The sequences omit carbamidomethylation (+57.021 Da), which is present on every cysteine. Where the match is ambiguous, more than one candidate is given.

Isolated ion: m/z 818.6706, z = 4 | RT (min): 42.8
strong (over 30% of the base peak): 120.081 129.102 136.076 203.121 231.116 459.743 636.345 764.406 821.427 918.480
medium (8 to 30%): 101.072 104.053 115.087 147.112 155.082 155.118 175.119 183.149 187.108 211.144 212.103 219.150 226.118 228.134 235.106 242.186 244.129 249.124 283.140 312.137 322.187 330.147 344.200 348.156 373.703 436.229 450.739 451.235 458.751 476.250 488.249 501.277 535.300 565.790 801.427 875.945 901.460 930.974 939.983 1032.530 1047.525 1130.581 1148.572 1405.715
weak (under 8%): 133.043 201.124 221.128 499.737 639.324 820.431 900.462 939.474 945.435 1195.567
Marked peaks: 101.072 Imm-Q, 104.053 Imm-M, 120.081 Imm-F, 136.076 Imm-Y, 155.082 PG internal, 175.119 y1+, 183.149 PI-CO internal, 201.124 TV internal, 203.121 a2+, 211.144 PI internal, 212.103 NP internal, 221.128 TF-CO internal, 228.134 b4-NH3++, 231.116 b2+, 242.186 IK internal, 244.129 DK internal, 249.124 TF internal, 283.140 PGQ internal, 312.137 PMT-H2O internal, 322.187 y2+, 330.147 PMT internal, 344.200 b3+, 348.156 PYS internal, 373.703 y6-H2O++, 436.229 y3+, 450.739 y8-H2O++, 451.235 y8-NH3++, 458.751 b8++, 459.743 y8++, 476.250 KPYS internal, 488.249 PIYN internal, 535.300 y4+, 565.790 b10-H2O++, 636.345 y5+, 639.324 b11-H2O++, 764.406 y6+, 801.427 b7-H2O+, 821.427 y7+, 900.462 y8-H2O+, 901.460 y8-NH3+, 918.480 y8+, 930.974 y16-NH3++, 939.474 y16++, 939.983 y16++ isotope, 1032.530 y9+, 1047.525 b9+, 1130.581 b10-H2O+, 1148.572 b10+, 1405.715 y12+
Proposed sequence: VMIKPYSPMTFVQTDKPIYNPGQTVNFR (99%)
Calculated monoisotopic mass: 3270.6570 Da; Share of listed intensity explained: 79%; Cleavages seen: 16 of 27

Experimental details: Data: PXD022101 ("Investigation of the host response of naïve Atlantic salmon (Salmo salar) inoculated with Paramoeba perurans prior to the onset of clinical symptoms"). Sample origin: Salmo salar. Experimental condition: material: blood serum. Proteolysis: trypsin. Instrument used: Q Exactive. Fragmentation used: HCD.